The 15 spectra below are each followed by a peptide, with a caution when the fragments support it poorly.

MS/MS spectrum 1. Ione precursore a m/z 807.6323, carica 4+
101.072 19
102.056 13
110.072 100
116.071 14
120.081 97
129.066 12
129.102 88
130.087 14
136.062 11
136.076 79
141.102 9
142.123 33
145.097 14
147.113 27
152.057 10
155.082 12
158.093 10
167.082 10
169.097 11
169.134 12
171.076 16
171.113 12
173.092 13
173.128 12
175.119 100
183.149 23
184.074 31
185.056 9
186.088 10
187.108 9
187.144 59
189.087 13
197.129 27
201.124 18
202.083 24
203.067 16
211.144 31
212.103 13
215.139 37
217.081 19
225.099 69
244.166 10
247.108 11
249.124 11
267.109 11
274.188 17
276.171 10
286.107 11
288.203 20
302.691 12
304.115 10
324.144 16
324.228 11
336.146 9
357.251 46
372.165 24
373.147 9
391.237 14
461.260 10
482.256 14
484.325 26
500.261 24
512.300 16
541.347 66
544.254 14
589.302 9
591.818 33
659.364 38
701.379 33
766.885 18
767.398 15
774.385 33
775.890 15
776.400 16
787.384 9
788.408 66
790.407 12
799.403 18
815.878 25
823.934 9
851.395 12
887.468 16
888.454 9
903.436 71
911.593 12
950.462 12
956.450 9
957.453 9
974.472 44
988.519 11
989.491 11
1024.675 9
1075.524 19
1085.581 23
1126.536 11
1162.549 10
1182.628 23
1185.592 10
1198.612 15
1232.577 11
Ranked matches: none found

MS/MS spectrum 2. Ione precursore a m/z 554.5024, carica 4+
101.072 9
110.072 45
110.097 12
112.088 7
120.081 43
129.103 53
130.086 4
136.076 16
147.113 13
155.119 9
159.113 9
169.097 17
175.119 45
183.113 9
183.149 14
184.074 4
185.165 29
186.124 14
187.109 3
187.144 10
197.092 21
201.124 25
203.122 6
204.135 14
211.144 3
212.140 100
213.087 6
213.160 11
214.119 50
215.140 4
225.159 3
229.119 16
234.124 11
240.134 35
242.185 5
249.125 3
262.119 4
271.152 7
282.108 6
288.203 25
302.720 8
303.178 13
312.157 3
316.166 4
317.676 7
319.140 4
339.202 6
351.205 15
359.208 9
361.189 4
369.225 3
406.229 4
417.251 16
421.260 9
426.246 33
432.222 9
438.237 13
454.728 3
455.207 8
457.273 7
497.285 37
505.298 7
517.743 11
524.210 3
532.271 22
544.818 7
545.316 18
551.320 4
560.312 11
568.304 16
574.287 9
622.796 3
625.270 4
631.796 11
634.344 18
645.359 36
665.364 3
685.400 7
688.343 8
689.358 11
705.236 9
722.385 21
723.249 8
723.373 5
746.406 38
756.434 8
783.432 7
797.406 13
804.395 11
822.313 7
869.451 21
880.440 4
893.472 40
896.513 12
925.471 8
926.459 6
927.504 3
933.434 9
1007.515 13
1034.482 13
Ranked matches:
- RNS(+79.97)DTSVLDLTEDEKEQR [possible, 55%]
- RNSDT(+79.97)SVLDLTEDEKEQR [unlikely, 30%]
- RNSDTS(+79.97)VLDLTEDEKEQR [unlikely, 10%]
Ion assignments (top candidate):
175.119 → y1
136.076 → b2++
303.178 → y2
1034.482 → y8
631.796 → y10++
804.395 → y6
560.312 → y4
689.358 → y5
517.743 → y8++
432.222 → y3
933.434 → y7
101.072 → immonium Q
574.287 → y9++
723.249 → b6-H2O
455.207 → b4-H3PO4
688.343 → y11++
822.313 → b7-H2O
271.152 → b2
112.088 → immonium R-NH3
880.440 → y15-H2O++
622.796 → y10-H2O++

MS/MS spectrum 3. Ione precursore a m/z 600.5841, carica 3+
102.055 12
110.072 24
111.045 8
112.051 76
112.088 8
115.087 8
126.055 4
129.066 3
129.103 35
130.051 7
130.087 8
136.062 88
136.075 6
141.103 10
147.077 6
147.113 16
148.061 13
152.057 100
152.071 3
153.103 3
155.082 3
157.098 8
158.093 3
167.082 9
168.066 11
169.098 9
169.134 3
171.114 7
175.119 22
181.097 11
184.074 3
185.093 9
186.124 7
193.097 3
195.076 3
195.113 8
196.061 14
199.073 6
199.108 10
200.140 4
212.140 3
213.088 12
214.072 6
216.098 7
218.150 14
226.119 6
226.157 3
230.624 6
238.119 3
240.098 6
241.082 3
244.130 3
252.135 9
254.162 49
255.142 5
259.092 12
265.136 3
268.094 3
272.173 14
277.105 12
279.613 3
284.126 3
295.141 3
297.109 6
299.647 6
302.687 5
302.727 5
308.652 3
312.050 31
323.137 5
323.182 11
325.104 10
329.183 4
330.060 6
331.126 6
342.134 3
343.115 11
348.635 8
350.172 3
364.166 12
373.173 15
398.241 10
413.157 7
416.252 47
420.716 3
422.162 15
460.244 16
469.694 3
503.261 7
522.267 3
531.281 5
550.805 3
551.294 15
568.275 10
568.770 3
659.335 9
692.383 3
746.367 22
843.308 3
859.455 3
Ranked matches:
- RPS(+79.97)HS(+79.97)SELSGADPTAK [possible, 55%]
- RPS(+79.97)HSS(+79.97)ELSGADPTAK [possible, 45%]
Ion assignments (top candidate):
254.162 → b2
416.252 → y4
129.103 → y1-H2O
110.072 → immonium H
746.367 → y8
460.244 → b4-H3PO4
147.113 → y1
422.162 → b7-H3PO4++
218.150 → y2
102.055 → immonium E
323.182 → b3-H3PO4
398.241 → y4-H2O
659.335 → y7
130.087 → y1-NH3
112.088 → immonium R-NH3
216.098 → int(SGA)
230.624 → b4-H3PO4++
331.126 → int(SGAD)
531.281 → y5
329.183 → int(LSGA)
200.140 → y2-H2O
284.126 → int(ADP)
279.613 → b4++
859.455 → y9
843.308 → b7-H3PO4

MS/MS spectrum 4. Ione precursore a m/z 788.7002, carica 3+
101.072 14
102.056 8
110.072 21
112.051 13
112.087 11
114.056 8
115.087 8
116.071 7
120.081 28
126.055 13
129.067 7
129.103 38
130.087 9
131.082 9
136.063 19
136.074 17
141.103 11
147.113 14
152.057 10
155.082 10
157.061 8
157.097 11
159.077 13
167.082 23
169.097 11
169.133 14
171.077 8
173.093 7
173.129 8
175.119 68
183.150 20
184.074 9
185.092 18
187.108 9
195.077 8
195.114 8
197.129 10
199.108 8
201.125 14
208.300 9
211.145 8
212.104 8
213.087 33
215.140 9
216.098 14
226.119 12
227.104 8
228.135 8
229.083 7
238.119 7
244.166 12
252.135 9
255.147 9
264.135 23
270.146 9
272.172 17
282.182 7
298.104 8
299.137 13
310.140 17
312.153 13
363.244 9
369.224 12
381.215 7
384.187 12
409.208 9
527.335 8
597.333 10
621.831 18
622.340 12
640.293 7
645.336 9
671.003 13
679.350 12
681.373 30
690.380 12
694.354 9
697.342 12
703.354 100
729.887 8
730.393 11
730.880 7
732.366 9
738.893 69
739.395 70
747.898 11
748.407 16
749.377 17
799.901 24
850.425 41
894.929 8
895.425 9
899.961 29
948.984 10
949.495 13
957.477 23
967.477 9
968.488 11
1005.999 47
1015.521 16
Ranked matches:
- ASPPDVTTAS(+79.97)DRAPSVSPFPER [probable, 85%]
- ASPPDVTT(+79.97)ASDRAPSVSPFPER [unlikely, 10%]
Theoretical neutral mass: 2363.0795 Da
Backbone bonds with an ion: 7 of 21
Ion assignments (top candidate):
175.119 → y1
1005.999 → y19-H3PO4++
850.425 → y16-H3PO4++
899.961 → y17-H3PO4++
120.081 → immonium F
799.901 → y15-H3PO4++
957.477 → y18-H3PO4++
621.831 → y11++
310.140 → int(PPD)
749.377 → y14-H3PO4++
1015.521 → y9
159.077 → b2
312.153 → int(PDV)
622.340 → y11++ isotope
384.187 → y3-NH3
679.350 → y12++
112.087 → immonium R-NH3
131.082 → a2
645.336 → y5
409.208 → int(PPDV)
732.366 → y6
102.056 → immonium E
228.135 → a3
238.119 → b3-H2O

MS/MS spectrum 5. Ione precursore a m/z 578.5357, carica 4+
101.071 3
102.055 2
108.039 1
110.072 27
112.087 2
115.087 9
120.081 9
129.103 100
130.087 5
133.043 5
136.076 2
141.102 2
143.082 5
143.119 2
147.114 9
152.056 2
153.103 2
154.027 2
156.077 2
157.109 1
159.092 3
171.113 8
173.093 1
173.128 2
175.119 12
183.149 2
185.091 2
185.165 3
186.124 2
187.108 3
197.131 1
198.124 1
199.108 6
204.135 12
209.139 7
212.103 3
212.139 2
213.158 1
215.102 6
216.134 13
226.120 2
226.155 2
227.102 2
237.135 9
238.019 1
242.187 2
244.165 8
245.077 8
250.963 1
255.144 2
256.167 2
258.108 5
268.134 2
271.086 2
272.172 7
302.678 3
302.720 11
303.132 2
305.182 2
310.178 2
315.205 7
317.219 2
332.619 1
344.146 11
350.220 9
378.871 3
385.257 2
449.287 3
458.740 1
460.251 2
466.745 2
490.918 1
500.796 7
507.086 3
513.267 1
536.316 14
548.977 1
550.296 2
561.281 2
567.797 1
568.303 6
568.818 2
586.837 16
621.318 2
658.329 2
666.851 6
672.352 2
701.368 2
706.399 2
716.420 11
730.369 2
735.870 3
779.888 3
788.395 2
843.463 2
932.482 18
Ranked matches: unassigned

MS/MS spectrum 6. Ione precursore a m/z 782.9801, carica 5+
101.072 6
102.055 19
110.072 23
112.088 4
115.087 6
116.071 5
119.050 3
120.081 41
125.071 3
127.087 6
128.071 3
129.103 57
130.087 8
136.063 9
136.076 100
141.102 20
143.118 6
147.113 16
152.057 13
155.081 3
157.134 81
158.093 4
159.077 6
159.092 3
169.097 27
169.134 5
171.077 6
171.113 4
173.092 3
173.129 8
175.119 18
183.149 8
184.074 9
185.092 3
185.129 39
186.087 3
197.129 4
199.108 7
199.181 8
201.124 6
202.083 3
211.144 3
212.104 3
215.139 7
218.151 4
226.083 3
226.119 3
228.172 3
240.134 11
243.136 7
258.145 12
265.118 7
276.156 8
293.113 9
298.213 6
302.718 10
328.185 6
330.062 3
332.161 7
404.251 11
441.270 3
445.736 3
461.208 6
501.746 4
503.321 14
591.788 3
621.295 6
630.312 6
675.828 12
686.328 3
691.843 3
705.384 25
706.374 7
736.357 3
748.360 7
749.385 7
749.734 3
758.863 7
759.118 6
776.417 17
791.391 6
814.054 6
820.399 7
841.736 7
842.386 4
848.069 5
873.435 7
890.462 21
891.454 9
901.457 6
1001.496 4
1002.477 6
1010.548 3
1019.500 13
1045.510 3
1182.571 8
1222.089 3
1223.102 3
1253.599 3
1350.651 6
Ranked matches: not identified

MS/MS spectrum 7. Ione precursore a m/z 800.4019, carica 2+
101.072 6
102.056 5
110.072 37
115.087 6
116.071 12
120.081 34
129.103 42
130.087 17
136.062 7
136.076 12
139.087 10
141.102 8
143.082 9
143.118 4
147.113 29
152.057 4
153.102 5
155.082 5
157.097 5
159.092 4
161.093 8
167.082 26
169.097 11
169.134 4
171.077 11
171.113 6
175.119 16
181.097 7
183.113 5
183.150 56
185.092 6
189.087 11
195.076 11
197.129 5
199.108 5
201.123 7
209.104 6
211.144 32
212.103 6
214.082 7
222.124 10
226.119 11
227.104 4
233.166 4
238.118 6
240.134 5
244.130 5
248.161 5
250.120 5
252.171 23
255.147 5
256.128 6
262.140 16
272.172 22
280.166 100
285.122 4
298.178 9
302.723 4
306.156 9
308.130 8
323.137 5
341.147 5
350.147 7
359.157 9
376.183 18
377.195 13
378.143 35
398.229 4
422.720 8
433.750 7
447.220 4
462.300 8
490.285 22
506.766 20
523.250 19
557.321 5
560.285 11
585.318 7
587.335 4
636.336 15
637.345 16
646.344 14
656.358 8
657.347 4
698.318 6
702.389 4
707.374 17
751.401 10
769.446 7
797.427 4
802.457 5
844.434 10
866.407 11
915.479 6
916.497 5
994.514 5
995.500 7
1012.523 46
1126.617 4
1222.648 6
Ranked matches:
- PLS(+79.97)PLPAHALFNDK [confident, 99%]
Theoretical neutral mass: 1598.7858 Da
Backbone bonds with an ion: 10 of 13
Ion assignments:
280.166 → b3-H3PO4
183.150 → a2
1012.523 → y9
129.103 → y1-H2O
110.072 → immonium H
378.143 → b3
120.081 → immonium F
211.144 → b2
147.113 → y1
490.285 → int(PAHAL)
506.766 → y9++
523.250 → y4
376.183 → y3
130.087 → y1-NH3
707.374 → y6
262.140 → y2
637.345 → int(PAHALF)
636.336 → y5
646.344 → y12-H3PO4++
377.195 → int(PAHA)
169.097 → int(PA)
844.434 → y7
306.156 → int(PAH)
359.157 → y3-NH3
141.102 → int(PA-CO)
422.720 → y7++
350.147 → a3
433.750 → b9-H3PO4++
995.500 → y9-NH3
209.104 → int(AH)
994.514 → y9-H2O
244.130 → y2-H2O
587.335 → int(PLPAHA)
398.229 → b8-H3PO4++
447.220 → b8++

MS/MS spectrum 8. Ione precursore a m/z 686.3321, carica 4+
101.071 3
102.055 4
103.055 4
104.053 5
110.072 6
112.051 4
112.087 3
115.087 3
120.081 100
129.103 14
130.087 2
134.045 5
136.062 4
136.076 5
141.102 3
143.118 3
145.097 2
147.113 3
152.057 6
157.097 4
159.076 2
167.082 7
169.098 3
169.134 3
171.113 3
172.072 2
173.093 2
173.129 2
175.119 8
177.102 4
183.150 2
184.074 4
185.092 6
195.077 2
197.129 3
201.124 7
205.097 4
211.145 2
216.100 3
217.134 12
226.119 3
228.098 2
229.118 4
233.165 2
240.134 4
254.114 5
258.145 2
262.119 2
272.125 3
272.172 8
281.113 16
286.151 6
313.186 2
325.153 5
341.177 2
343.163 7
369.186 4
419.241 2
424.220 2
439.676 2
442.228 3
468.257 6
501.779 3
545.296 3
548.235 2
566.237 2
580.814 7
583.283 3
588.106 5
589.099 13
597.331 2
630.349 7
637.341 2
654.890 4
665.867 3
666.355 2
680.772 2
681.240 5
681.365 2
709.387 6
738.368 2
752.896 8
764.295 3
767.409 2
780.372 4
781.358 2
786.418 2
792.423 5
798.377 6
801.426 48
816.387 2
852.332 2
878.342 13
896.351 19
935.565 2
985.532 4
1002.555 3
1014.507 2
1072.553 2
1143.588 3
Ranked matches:
- RET(+79.97)VDTNPFPSSAVASPTTAGRFPR as its M+1 isotope [confident, 99%]
Theoretical neutral mass: 2740.2970 Da
Backbone bonds with an ion: 14 of 24
Ion assignments:
120.081 → immonium F
801.426 → y16++
896.351 → b7
878.342 → b7-H2O
175.119 → y1
752.896 → y15++
272.172 → y2
580.814 → y11++
167.082 → int(PS-H2O)
343.163 → int(PSSA)
630.349 → y12++
798.377 → b7-H3PO4
709.387 → y14++
286.151 → b2
185.092 → int(PS)
468.257 → b4-H3PO4
792.423 → y16-H2O++
254.114 → int(PSS-H2O)
102.055 → immonium E
985.532 → y9-NH3
157.097 → int(PS-CO)
369.186 → b3-H3PO4
240.134 → int(SAV-H2O)
545.296 → y10++
442.228 → int(PSSAV)
143.118 → int(AV-CO)
764.295 → b6-H2O
665.867 → y13++
501.779 → y9++
171.113 → int(AV)
1143.588 → y11-NH3
583.283 → b5-H3PO4
112.087 → immonium R-NH3
272.125 → int(PSS)
216.100 → int(TN)
1002.555 → y9
1072.553 → y10-NH3
159.076 → int(SA)
566.237 → b4
258.145 → int(SAV)
173.093 → int(TA)
145.097 → int(TA-CO)
439.676 → b7-H2O++
419.241 → y3

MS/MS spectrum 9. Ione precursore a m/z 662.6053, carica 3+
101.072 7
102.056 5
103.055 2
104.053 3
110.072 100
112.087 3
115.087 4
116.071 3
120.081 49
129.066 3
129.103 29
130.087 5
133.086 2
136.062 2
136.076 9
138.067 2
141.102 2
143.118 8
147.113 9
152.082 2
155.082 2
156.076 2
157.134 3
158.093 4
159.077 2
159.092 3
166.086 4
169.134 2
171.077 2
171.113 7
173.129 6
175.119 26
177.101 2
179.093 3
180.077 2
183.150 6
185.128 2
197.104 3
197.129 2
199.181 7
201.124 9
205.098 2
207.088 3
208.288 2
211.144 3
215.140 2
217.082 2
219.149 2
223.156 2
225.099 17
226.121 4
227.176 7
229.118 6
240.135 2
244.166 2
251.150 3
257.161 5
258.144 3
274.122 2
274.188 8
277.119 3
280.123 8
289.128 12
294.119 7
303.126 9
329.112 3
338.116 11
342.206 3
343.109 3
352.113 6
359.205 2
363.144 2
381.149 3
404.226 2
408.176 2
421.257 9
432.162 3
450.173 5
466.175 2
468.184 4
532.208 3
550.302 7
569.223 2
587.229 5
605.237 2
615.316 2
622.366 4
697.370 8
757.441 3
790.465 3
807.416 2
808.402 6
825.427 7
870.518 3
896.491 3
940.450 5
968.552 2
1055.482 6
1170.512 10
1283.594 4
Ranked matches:
- HSS(+79.97)SSHLDDDQFEFVR [possible, 50%]
- HSSS(+79.97)SHLDDDQFEFVR [unlikely, 25%]
- HSSSS(+79.97)HLDDDQFEFVR [unlikely, 20%]
Ion assignments (top candidate):
110.072 → immonium H
120.081 → immonium F
175.119 → y1
225.099 → b2
1170.512 → y9
201.124 → int(LD-CO)
421.257 → y3
303.126 → b6-H3PO4++
697.370 → y5
274.188 → y2
101.072 → immonium Q
550.302 → y4
825.427 → y6
294.119 → b3-H3PO4
352.113 → b6++
1055.482 → y8
808.402 → y6-NH3
229.118 → int(LD)
940.450 → y7
257.161 → y2-NH3
102.056 → immonium E
1283.594 → y10
158.093 → y1-NH3
468.184 → b5-H3PO4
207.088 → b2-H2O
251.150 → int(HL)
197.104 → a2
343.109 → b6-H2O++
381.149 → b4-H3PO4
532.208 → b10-H3PO4++
112.087 → immonium R-NH3
277.119 → int(FE)
223.156 → int(HL-CO)
404.226 → y3-NH3
807.416 → y6-H2O
466.175 → b8++

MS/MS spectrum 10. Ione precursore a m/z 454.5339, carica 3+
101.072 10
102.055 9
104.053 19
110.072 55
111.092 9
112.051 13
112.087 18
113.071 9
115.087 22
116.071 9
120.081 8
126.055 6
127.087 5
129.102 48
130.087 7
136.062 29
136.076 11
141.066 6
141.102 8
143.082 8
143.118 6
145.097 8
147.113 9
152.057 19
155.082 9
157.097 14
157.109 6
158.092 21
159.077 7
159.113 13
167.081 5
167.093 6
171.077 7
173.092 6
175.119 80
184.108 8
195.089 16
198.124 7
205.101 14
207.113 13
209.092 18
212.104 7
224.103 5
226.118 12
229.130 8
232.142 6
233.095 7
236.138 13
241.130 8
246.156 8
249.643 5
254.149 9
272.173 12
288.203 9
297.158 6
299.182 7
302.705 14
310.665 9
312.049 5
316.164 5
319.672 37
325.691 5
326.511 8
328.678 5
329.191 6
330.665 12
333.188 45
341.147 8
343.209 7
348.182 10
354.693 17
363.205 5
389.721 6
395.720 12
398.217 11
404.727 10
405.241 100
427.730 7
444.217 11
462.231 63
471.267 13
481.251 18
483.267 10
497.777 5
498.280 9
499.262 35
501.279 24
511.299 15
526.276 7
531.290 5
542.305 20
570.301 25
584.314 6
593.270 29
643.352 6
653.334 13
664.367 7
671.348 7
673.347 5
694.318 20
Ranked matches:
- RTAS(+79.97)TATMESAR [likely, 70%]
- RTAST(+79.97)ATMESAR [unlikely, 20%]
- RT(+79.97)ASTATMESAR [unlikely, 5%]
Ion assignments (top candidate):
175.119 → y1
462.231 → y4
333.188 → y3
499.262 → b5-H3PO4
593.270 → y5
570.301 → b6-H3PO4
158.092 → y1-NH3
694.318 → y6
104.053 → immonium M
112.087 → immonium R-NH3
444.217 → y4-H2O
398.217 → b4-H3PO4
102.055 → immonium E
229.130 → y2-NH3
241.130 → b2-NH3
246.156 → y2
671.348 → b7-H3PO4
157.109 → y1-H2O
329.191 → b3
316.164 → y3-NH3

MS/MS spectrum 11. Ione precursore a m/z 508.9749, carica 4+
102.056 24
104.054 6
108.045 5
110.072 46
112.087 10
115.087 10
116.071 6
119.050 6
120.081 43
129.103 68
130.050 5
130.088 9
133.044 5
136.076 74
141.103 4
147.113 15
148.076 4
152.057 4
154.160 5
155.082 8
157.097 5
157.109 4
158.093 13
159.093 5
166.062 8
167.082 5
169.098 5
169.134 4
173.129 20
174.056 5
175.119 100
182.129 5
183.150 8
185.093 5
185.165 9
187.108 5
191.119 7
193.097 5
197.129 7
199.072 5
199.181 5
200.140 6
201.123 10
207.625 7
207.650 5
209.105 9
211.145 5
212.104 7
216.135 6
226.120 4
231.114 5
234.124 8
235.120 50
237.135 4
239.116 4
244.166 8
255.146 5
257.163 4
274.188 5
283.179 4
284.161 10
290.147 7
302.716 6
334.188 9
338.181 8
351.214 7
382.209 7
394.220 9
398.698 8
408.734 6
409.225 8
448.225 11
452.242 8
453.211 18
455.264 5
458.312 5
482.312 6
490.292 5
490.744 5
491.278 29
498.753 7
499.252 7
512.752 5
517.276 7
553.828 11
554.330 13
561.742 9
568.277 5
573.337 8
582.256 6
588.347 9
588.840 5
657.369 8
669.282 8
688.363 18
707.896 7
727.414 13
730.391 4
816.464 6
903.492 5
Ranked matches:
- AFNHRTS(+79.97)VEIESEYDR [likely, 65%]
- AFNHRT(+79.97)SVEIESEYDR [unlikely, 35%]
Ion assignments (top candidate):
175.119 → y1
136.076 → immonium Y
110.072 → immonium H
120.081 → immonium F
102.056 → immonium E
453.211 → y3
158.093 → y1-NH3
112.087 → immonium R-NH3
561.742 → b9++
669.282 → y5
398.698 → b7-H3PO4++
191.119 → a2
290.147 → y2
582.256 → y4
512.752 → b9-H3PO4++
157.109 → y1-H2O

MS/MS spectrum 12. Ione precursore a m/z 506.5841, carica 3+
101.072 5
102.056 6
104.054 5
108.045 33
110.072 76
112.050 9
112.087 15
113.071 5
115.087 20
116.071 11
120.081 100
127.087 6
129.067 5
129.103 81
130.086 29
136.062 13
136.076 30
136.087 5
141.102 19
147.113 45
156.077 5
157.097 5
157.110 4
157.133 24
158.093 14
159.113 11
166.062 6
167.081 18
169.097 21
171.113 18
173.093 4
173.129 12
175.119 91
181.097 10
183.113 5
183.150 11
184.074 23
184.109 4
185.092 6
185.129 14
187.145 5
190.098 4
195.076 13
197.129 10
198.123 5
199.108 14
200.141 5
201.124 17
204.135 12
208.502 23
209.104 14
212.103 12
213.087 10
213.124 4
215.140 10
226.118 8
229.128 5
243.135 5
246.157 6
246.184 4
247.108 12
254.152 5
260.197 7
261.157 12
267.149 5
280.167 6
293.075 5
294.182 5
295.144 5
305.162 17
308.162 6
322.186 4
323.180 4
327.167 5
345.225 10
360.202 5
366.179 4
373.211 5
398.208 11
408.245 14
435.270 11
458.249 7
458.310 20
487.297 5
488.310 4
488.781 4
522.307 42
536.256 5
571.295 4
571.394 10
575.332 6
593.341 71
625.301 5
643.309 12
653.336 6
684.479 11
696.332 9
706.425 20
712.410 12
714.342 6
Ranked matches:
- GSVTASS(+79.97)AALASLFR [possible, 40%]
- GSVTAS(+79.97)SAALASLFR [unlikely, 25%]
- GSVT(+79.97)ASSAALASLFR [unlikely, 15%]
- GS(+79.97)VTASSAALASLFR [unlikely, 15%]
Ion assignments (top candidate):
120.081 → immonium F
175.119 → y1
593.341 → y5
522.307 → y4
706.425 → y6
305.162 → y2-NH3
112.087 → immonium R-NH3
158.093 → y1-NH3
643.309 → b8-H3PO4
398.208 → b5-H2O
435.270 → y3
226.118 → b3-H2O
714.342 → b9-H3PO4
575.332 → y5-H2O
327.167 → b4-H2O
322.186 → y2
157.110 → y1-H2O

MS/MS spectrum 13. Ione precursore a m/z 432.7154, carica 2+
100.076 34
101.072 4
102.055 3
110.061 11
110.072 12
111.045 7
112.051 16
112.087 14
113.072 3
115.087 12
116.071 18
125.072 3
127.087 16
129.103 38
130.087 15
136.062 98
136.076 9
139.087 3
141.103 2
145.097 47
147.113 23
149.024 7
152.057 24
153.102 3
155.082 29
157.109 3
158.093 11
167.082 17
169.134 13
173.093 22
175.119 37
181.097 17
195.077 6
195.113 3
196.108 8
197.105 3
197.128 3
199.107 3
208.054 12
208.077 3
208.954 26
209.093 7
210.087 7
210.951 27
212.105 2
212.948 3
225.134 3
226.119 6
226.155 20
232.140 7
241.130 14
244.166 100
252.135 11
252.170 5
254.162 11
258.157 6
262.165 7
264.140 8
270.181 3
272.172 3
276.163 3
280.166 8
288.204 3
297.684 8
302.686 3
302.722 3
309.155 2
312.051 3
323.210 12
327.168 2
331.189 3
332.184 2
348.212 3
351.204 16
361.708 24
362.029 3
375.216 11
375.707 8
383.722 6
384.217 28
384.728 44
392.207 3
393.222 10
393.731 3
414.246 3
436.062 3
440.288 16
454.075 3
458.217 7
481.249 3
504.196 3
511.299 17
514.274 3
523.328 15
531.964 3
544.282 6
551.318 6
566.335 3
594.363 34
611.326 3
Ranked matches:
- ATAT(+79.97)PVPK [confident, 99%]
Theoretical neutral mass: 863.4154 Da
Backbone bonds with an ion: 4 of 7
Ion assignments:
244.166 → y2
145.097 → a2
129.103 → y1-H2O
594.363 → y6-H3PO4
155.082 → b2-H2O
147.113 → y1
173.093 → b2
226.155 → y2-H2O
440.288 → y4
130.087 → y1-NH3
523.328 → y5-H3PO4
297.684 → y6-H3PO4++
262.165 → y5-H3PO4++
226.119 → b3-H2O
383.722 → p-H3PO4++
504.196 → b5-H2O
348.212 → y7-H3PO4++
327.168 → b4-H3PO4

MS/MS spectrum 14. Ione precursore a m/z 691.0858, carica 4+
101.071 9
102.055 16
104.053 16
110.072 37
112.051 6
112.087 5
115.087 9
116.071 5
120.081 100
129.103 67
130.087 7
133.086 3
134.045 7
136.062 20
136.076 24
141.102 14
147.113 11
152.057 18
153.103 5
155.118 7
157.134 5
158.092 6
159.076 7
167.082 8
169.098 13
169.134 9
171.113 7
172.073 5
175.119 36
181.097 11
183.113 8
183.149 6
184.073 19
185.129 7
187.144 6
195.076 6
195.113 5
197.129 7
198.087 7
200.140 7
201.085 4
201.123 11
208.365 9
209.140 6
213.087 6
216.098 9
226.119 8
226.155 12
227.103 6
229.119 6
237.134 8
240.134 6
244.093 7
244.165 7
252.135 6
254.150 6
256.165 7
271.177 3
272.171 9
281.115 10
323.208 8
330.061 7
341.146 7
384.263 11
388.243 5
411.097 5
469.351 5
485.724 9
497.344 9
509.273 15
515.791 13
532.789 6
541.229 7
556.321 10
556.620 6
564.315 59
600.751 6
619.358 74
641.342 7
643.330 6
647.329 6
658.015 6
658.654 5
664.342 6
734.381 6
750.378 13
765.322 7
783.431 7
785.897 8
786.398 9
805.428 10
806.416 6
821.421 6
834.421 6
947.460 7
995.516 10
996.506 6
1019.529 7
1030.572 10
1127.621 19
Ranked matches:
- KAALLNGDET(+79.97)PAGDAEPPKADPTFVR as its M+1 isotope [probable, 95%]
Theoretical neutral mass: 2759.3167 Da
Backbone bonds with an ion: 14 of 25
Ion assignments:
120.081 → immonium F
619.358 → y5
564.315 → y10++
175.119 → y1
1127.621 → y10
102.055 → immonium E
509.273 → int(PPKAD)
515.791 → y9++
750.378 → y14++
384.263 → b4
805.428 → y7
995.516 → b10-H3PO4
1030.572 → y9
497.344 → b5
786.398 → y15++ isotope
323.208 → int(PPK)
785.897 → y15++
226.119 → int(PAG)
183.113 → b2-NH3
256.165 → int(AAL)
541.229 → int(PAGDAE)
200.140 → b2
244.093 → int(AGD)
783.431 → b8
341.146 → int(PAGD)
834.421 → y16++
158.092 → y1-NH3
254.150 → b3-NH3
996.506 → b10-H3PO4 isotope
734.381 → y6
556.620 → y16+++
112.087 → immonium R-NH3
469.351 → a5
271.177 → b3

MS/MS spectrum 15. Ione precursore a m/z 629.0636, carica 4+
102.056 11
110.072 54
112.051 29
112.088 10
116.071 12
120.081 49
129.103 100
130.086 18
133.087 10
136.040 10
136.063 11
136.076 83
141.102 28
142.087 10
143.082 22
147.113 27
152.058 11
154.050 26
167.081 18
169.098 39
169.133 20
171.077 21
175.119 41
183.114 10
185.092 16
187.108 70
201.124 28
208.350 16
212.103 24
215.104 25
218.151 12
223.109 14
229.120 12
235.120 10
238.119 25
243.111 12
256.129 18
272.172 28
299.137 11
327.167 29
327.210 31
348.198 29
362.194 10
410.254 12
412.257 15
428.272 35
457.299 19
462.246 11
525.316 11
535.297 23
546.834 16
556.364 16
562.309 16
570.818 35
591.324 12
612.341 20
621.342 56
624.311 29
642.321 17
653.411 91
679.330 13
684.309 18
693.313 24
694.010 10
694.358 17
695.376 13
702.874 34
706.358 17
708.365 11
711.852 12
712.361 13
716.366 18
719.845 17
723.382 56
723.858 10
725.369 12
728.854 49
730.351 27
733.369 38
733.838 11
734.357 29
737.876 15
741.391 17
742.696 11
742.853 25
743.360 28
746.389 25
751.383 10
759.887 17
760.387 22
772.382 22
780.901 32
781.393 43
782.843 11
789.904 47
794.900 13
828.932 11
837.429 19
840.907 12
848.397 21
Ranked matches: unknown

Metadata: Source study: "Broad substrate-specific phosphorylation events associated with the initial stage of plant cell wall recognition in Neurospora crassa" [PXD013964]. The sample was prepared from Neurospora crassa. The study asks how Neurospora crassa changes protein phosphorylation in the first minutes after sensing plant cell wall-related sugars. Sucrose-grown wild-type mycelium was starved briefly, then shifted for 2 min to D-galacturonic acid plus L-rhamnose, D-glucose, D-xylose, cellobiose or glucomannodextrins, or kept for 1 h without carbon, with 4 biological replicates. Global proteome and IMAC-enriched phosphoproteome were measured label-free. Instrument | Q Exactive.